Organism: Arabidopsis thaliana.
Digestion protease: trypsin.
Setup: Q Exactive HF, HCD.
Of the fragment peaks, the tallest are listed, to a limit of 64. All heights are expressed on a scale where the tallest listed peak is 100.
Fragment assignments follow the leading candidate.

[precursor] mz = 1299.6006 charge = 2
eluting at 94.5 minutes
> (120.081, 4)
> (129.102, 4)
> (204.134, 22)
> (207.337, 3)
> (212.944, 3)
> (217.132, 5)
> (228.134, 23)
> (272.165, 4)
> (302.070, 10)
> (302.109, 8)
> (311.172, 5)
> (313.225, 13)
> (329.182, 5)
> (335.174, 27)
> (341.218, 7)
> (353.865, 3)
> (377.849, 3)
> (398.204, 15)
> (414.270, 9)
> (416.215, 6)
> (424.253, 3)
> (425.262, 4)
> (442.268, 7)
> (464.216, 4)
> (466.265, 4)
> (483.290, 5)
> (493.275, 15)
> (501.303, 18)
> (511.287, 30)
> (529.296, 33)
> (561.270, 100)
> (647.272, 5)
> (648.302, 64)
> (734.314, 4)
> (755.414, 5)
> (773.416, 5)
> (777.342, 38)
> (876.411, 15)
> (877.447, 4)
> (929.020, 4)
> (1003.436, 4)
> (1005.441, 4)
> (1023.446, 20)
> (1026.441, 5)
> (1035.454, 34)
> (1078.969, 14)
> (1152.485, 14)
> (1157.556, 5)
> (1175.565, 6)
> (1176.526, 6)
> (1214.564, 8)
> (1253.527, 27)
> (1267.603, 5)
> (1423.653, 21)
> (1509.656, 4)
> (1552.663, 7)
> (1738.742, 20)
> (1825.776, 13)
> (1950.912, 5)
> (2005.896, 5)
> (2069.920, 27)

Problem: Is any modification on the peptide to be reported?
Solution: Yes, modified as follows: oxidation on M17.

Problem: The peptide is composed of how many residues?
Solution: Length: 25 residues.

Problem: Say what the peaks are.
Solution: imm. F = 120.081, y1-H2O = 129.102, y2 = 204.134, b3 = 228.134, a4 = 313.225, y3 = 335.174, b4 = 341.218, a5 = 414.270, b5-H2O = 424.253, b5 = 442.268, y4 = 464.216, a6 = 501.303, b6-H2O = 511.287, b6 = 529.296, y5 = 561.270, y6 = 648.302, b8-H2O = 755.414, b8 = 773.416, y7 = 777.342, y8 = 876.411, y9-H2O = 1005.441, y9 = 1023.446, y19-H2O++ = 1026.441, y19++ = 1035.454, y20++ = 1078.969, y10 = 1152.485, b12-H2O = 1157.556, b12 = 1175.565, y23++ = 1214.564, y11 = 1253.527, prec-CH4SO++ = 1267.603, y13 = 1423.653, y14 = 1552.663, y16 = 1738.742, y17 = 1825.776, b19 = 1950.912, y19-CH4SO = 2005.896, y19 = 2069.920

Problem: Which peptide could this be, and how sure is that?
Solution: GLGLTSPFSGEEGLTEM(ox)VESPEMGK - 0.99

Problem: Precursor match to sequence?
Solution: The calculated m/z equals 1299.6011; accordingly, the error equals -0.4 ppm.

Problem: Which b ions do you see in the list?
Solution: b3, b4, b5, b6, b8, b12 and b19.